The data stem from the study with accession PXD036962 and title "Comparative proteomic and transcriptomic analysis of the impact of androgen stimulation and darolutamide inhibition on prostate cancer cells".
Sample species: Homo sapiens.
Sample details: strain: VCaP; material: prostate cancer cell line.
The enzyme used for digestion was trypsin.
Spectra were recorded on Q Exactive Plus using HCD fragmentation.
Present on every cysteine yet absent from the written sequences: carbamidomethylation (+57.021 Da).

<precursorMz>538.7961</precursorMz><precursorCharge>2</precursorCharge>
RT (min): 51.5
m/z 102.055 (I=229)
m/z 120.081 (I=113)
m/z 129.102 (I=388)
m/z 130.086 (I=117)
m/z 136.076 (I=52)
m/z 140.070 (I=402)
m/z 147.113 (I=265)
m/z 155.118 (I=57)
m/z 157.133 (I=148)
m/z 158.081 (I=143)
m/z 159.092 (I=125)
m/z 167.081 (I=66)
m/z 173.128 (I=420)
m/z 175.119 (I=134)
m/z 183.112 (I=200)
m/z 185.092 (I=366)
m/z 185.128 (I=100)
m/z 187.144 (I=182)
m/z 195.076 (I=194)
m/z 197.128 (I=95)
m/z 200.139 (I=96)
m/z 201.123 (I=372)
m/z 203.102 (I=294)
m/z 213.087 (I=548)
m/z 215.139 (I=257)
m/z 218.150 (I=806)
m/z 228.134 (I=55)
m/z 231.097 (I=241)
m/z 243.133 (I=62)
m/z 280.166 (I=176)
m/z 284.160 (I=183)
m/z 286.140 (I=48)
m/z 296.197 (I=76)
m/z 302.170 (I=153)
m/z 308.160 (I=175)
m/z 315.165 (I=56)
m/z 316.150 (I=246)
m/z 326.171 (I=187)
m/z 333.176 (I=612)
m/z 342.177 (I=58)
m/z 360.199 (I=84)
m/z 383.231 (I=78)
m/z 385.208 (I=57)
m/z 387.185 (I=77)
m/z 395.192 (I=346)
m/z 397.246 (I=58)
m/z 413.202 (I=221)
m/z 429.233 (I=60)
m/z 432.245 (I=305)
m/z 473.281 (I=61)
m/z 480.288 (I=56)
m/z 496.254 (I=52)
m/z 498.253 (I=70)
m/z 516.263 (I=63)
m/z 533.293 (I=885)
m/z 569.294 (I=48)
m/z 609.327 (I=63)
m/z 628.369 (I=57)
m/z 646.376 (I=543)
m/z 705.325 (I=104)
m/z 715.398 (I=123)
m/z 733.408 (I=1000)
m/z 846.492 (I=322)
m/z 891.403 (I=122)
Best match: ETLSLTVDAK [firm, 99%]
PTMs: none
Elemental formula: C46H81N11O18
Precursor mass error: +1.4 ppm
Cleavages seen: 8 of 9
Protein's organism: Homo sapiens
Ion assignments:
| m/z | ion |
|---|---|
| 733.408 | y7 |
| 533.293 | y5 |
| 218.150 | y2 |
| 333.176 | y3 |
| 213.087 | b2-H2O |
| 646.376 | y6 |
| 129.102 | y1-H2O |
| 201.123 | y2-NH3 |
| 846.492 | y8 |
| 432.245 | y4 |
| 203.102 | a2 |
| 147.113 | y1 |
| 215.139 | TL internal |
| 316.150 | y3-NH3 |
| 231.097 | b2 |
| 102.055 | a1 |
| 413.202 | b4-H2O |
| 326.171 | b3-H2O |
| 284.160 | TLS-H2O internal |
| 187.144 | TL-CO internal |
| 302.170 | TLS internal |
| 715.398 | y7-H2O |
| 130.086 | y1-NH3 |
| 200.139 | y2-H2O |
| 197.128 | TL-H2O internal |
| 387.185 | TVDA internal |
| 516.263 | y5-NH3 |
| 429.233 | LTVD internal |
| 628.369 | y6-H2O |
| 315.165 | y3-H2O |
| 286.140 | VDA internal |